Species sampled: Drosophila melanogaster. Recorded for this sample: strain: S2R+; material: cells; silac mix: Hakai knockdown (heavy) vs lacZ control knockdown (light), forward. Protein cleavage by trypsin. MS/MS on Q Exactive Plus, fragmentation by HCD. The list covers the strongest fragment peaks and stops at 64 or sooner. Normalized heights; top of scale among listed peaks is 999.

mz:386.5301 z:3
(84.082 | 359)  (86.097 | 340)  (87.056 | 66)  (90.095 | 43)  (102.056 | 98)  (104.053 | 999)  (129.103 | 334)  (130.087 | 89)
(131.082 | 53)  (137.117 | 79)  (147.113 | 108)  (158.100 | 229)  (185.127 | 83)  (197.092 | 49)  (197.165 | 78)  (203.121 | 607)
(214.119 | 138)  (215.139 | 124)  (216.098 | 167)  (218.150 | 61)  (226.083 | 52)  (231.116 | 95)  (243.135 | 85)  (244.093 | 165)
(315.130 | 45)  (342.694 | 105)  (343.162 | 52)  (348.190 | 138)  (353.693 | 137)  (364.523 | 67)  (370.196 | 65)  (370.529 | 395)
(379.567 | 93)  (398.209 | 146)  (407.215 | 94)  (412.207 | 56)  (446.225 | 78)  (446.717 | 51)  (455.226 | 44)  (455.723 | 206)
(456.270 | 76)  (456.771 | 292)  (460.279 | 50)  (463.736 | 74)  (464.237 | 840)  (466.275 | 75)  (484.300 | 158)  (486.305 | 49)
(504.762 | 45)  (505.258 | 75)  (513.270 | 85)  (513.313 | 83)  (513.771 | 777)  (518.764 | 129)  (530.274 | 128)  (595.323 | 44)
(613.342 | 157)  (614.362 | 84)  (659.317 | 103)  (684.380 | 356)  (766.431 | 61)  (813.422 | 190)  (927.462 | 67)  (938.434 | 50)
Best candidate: MVNEAEK[Label:13C(6)15N(2)]YR[Label:13C(6)15N(4)] (99%)
Modifications: a heavy SILAC label on K7 and a heavy SILAC label on R9
Calculated monoisotopic mass: 1156.5666 Da
Explained intensity: 58%
Bonds covered: 8 of 8
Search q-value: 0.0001
Protein match: Heat shock 70 kDa protein cognate 4 (Hsc70-4, P11147)
Measured neutral mass: 1156.568 Da
Order not shown by the fragments: none
Peak identities: y1 at 185.127, y2 at 348.190, y3 at 484.300, y4 at 613.342, y5 at 684.380, y5++ at 342.694, y6 at 813.422, y6++ at 407.215, y7 at 927.462, y7++ at 464.237, y8++ at 513.771, b2 at 231.116, y6-H2O++ at 398.209, y7-H2O++ at 455.226, y7-NH3++ at 455.723, y8-H2O++ at 504.762, y8-NH3++ at 505.258, a2 at 203.121, int. VN at 214.119, int. NE-CO at 216.098, int. NE-H2O at 226.083, int. NE at 244.093, int. NEA at 315.130, int. VNE at 343.162, imm N at 87.056, imm E at 102.056, imm M at 104.053